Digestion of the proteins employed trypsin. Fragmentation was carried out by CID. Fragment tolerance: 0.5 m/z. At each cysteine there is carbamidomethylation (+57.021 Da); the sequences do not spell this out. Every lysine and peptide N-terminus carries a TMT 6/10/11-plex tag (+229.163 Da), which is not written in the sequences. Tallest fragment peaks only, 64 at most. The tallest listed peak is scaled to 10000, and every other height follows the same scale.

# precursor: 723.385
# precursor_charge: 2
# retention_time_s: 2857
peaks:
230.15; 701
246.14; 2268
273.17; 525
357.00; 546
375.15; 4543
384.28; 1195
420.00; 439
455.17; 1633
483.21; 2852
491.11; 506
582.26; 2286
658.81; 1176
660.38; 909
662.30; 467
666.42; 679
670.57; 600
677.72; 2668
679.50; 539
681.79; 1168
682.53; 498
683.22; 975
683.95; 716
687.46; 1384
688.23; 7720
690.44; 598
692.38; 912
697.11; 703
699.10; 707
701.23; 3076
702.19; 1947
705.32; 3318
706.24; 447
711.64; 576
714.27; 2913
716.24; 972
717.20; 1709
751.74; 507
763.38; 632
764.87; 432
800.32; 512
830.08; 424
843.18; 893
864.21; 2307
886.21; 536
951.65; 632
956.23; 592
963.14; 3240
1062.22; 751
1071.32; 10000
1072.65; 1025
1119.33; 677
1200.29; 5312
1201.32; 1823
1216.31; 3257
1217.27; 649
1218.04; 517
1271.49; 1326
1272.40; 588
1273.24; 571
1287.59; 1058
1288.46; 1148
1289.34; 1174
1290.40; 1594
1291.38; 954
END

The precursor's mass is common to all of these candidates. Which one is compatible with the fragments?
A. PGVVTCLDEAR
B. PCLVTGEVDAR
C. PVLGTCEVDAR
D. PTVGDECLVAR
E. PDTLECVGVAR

A: PGVVTCLDEAR. For the b and y ions, the match counts are 16 for A, 6 for B, 6 for C, 5 for D and 4 for E.

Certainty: 0.99
Peak annotations: y2 (246.14), y3-H2O (357.00), y3 (375.15), b2 (384.28), a3 (455.17), b3 (483.21), b4 (582.26), b5 (683.22), precursor-H2O++ (714.27), y6 (763.38), b6 (843.18), y7 (864.21), b7 (956.23), y8 (963.14), y9 (1062.22), b8 (1071.32), y10 (1119.33), b9 (1200.29), b9 M+1 (1201.32), b10 (1271.49), b10 M+1 (1272.40)